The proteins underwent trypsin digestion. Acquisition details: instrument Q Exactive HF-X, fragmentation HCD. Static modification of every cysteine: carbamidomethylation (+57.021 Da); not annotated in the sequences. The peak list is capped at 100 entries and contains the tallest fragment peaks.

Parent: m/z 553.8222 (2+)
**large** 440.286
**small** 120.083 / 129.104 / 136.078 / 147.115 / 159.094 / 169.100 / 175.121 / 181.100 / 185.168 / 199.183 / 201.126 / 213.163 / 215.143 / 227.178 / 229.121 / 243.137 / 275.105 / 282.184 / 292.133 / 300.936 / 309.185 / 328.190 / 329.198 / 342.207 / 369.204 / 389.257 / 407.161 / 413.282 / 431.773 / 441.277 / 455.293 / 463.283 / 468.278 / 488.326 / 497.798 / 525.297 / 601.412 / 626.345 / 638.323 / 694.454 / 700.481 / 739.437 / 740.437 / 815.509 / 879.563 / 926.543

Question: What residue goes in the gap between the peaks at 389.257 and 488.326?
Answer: gap=99.069; residue=valine (V); residue mass=99.068

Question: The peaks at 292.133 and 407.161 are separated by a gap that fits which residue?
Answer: Peak-to-peak difference 115.028; matches aspartate (D), residue mass 115.027.

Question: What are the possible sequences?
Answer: YQDVLVLTR
Reliability: 99%

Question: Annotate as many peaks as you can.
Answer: immonium Y 136.08; y7 815.51; y5 601.41; b2 292.13; b3 407.16; y6 700.48; y4 488.33; y1 175.12; y3 389.26; y8-NH3 926.54; b2-NH3 275.11; y8-H2O++ 463.28; int. DVL 328.19

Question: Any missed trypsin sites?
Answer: No.

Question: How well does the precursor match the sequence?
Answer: The theoretical m/z is 553.8139, which gives an error of +15.1 ppm.

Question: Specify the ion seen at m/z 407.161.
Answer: Peak at m/z 407.161, assigned b3: the first 3 residues (YQD), charge 1+.